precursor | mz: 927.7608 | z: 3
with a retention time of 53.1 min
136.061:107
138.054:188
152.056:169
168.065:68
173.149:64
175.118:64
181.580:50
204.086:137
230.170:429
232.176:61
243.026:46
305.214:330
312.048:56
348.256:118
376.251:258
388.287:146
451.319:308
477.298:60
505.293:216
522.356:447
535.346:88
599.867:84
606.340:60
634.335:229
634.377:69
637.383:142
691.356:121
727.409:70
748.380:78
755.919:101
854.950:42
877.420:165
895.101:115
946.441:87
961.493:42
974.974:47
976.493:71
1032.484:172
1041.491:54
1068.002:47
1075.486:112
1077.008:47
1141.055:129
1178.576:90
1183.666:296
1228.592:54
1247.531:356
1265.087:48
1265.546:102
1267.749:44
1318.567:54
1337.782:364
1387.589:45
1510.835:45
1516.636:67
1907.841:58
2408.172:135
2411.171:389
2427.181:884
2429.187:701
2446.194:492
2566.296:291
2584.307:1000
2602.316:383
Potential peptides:
1) (+304.21)-AEEGGES(+79.97)EGDAS(+79.97)EK(+304.21)DAK(+304.21) (confident)
Modified residues: a TMTpro tag on the N-terminus, phosphorylation on S7, phosphorylation on S12, a TMTpro tag on K14 and a TMTpro tag on K17 | Molecular formula: C90[13C]21H182N22[15N]6O49P2 | Monoisotopic mass: 2780.2612 Da | Backbone bonds with an ion: 11 of 16 | Protein: 17S U2 SnRNP complex component HTATSF1 (Htatsf1, Q8BGC0) | Position in protein: 435-451 | Species: Mus musculus | Measured neutral mass: 2780.261 Da | Order taken from the database: S7-S12
Fragment assignments:
136.061:107 ?
138.054:188 ?
152.056:169 ?
168.065:68 ?
173.149:64 ?
175.118:64 ?
181.580:50 ?
204.086:137 ?
230.170:429 ?
232.176:61 ?
243.026:46 ?
305.214:330 cleaved tag
312.048:56 ?
348.256:118 a_1
376.251:258 b_1
388.287:146 ?
451.319:308 y_1
477.298:60 a_2
505.293:216 b_2
522.356:447 y_2
535.346:88 y_4(2+)
599.867:84 y_5(2+)
606.340:60 a_3
634.335:229 b_3
634.377:69 y_6-H3PO4(2+)
637.383:142 y_3
691.356:121 b_4
727.409:70 y_8-H3PO4(2+)
748.380:78 b_5
755.919:101 y_9-H3PO4(2+)
854.950:42 ?
877.420:165 b_6
895.101:115 parent-H3PO4(3+)
946.441:87 b_7-H3PO4
961.493:42 ?
974.974:47 ?
976.493:71 ?
1032.484:172 ?
1041.491:54 ?
1068.002:47 ?
1075.486:112 b_8-H3PO4
1077.008:47 ?
1141.055:129 ?
1178.576:90 ?
1183.666:296 ?
1228.592:54 ?
1247.531:356 b_10-H3PO4
1265.087:48 ?
1265.546:102 ?
1267.749:44 y_6-H3PO4
1318.567:54 b_11-H3PO4
1337.782:364 ?
1387.589:45 ?
1510.835:45 y_9-H3PO4
1516.636:67 ?
1907.841:58 ?
2408.172:135 ?
2411.171:389 ?
2427.181:884 ?
2429.187:701 ?
2446.194:492 ?
2566.296:291 ?
2584.307:1000 ?
2602.316:383 ?

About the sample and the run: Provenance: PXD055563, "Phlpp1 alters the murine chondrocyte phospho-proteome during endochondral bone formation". Species of origin: Mus musculus. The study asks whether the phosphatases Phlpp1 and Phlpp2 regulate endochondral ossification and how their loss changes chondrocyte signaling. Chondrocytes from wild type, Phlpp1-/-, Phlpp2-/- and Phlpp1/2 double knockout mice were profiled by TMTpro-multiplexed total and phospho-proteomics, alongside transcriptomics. Conditions of this sample: material: chondrocytes; extract: phosphopeptide enriched (Fe-NTA); fraction: 07. Proteolysis was carried out with trypsin. Acquired on Orbitrap Fusion Lumos.